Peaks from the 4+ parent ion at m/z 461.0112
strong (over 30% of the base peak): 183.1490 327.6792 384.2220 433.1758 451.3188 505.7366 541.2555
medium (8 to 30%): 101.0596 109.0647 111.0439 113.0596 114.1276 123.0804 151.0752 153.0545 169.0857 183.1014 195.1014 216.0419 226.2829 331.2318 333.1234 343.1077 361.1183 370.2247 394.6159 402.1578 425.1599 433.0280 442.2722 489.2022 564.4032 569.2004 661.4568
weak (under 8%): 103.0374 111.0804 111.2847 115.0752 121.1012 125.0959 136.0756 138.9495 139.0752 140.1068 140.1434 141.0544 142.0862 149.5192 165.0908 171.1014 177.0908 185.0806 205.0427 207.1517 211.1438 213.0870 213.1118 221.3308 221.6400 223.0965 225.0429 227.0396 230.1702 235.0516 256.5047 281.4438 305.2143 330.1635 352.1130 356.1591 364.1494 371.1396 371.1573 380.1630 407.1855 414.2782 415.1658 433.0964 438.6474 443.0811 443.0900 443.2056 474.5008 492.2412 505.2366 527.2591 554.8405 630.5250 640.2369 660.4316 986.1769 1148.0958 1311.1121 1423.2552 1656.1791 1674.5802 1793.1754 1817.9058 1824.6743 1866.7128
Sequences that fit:
1. (+304.21)-HPDIY(+79.97)AVPIK(+304.21) (prob. 99%)
Mods: a TMTpro tag on the N-terminus, phosphorylation on Y5 and a TMTpro tag on K10
Formula: C71[13C]14H136N15[15N]4O23P
Calculated monoisotopic mass: 1840.0145 Da
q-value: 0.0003
Protein's organism: Homo sapiens
Observed mass: 1840.016 Da
Order not fixed by the main ion series: P2-D3
Fragment matches:
451.3188: y1+
564.4032: y2+
661.4568: y3+
331.2318: y3++
442.2722: b1+
221.6400: b1++
327.6792: b3++
384.2220: b4++
505.7366: b5++
541.2555: b6++
414.2782: a1+
569.2004: internal PDIY(+79.97)
640.2369: internal PDIY(+79.97)A
136.0756: imm. Y
216.0419: imm. Y(ph)
305.2143: tag ion

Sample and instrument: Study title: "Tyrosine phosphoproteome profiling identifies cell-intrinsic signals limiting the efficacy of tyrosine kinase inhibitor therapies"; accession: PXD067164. The sample originates from Homo sapiens. Sample conditions: material: cultured cancer cells; medium: RPMI-1640 with 10% FBS; extract: phosphotyrosine peptide immunoprecipitation then Fe-NTA enrichment. Proteolytic enzyme: trypsin. Data were collected with HCD fragmentation on Orbitrap Exploris 480.